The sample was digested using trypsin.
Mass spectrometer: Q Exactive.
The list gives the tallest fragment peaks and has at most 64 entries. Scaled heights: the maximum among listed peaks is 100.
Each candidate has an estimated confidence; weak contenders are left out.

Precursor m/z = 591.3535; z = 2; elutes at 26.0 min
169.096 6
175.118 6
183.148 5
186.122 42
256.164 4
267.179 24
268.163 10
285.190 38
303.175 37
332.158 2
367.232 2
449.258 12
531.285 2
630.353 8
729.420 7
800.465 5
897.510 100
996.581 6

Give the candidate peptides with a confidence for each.
GKVPAVVIDQR (0.99)

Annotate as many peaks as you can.
y1 175.118, y2 303.175, y4 531.285, y5 630.353, y6 729.420, y7 800.465, y8 897.510, y8^2+ 449.258, y9 996.581, b2 186.122, b3 285.190, b2-NH3 169.096, b3-H2O 267.179, b3-NH3 268.163, internal VPAV 367.232

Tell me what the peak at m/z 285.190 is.
m/z: 285.190 | Ion: b3 | Description: the first 3 residues (GKV), charge 1+